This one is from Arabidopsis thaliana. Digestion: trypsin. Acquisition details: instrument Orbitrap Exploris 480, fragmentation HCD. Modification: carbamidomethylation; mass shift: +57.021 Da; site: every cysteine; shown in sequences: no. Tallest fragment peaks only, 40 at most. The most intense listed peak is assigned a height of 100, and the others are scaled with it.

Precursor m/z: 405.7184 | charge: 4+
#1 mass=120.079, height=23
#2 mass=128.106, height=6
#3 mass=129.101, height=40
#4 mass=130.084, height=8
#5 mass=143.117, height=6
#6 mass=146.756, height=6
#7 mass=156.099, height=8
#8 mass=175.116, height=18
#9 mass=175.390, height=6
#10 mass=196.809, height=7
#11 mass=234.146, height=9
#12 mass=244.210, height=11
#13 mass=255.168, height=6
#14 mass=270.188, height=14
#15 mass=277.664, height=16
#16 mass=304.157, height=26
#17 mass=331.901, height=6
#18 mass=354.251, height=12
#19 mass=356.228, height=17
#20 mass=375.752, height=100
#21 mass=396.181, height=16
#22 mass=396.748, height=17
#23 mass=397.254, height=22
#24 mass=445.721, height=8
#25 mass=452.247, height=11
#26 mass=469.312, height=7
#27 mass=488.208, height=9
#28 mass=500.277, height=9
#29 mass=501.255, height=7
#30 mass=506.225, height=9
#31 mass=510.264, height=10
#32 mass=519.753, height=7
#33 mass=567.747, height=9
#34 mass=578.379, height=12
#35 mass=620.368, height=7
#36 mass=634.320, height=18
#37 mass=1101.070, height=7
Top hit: KGVAINFVTRDDER
How sure: very likely
Also possible: -
Calculated mass: 1618.8427 Da | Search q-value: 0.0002 | Observed mass: 1618.844 Da
Peak annotations:
120.08	imm(F)
175.12	y1
304.16	y2
356.23	b4
396.18	y6^2+
445.72	y7^2+
469.31	b5
488.21	internal TRDD
567.75	y9-17^2+